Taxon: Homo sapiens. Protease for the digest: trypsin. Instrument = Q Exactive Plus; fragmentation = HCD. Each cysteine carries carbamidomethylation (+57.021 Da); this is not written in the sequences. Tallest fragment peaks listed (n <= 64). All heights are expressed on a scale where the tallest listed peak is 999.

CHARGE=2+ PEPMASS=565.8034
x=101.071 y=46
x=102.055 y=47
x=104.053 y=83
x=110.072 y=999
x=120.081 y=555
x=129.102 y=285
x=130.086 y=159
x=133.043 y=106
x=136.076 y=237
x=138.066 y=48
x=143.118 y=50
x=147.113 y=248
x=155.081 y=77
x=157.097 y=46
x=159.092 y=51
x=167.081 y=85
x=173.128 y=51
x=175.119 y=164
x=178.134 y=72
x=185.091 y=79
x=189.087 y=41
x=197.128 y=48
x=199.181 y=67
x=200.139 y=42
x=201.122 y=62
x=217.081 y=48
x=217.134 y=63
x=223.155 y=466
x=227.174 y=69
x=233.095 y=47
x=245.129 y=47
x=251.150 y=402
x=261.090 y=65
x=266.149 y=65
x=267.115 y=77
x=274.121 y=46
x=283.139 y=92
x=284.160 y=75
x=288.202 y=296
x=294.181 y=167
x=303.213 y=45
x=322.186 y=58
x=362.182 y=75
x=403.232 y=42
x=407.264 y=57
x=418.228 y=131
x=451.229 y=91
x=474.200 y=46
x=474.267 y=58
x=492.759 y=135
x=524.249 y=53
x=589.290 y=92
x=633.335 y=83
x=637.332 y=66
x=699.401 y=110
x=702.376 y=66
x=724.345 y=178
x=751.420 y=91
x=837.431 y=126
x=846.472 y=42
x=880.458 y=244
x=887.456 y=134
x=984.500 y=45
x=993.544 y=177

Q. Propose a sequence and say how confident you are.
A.
#1 HLEALCLFK | 99%

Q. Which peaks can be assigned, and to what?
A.
* 102.06 = immonium E
* 110.07 = immonium H
* 120.08 = immonium F
* 129.10 = y1-H2O
* 130.09 = y1-NH3
* 133.04 = immonium C(cam)
* 147.11 = y1
* 223.16 = a2
* 251.15 = b2
* 274.12 = LC internal
* 294.18 = y2
* 362.18 = b3-H2O
* 407.26 = y3
* 451.23 = b4
* 474.20 = EALC internal
* 724.35 = b6
* 751.42 = y6
* 837.43 = b7
* 880.46 = y7
* 984.50 = b8
* 993.54 = y8

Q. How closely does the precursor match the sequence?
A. Computed m/z 565.8050, giving -2.8 ppm error.

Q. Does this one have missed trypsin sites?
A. Zero missed sites.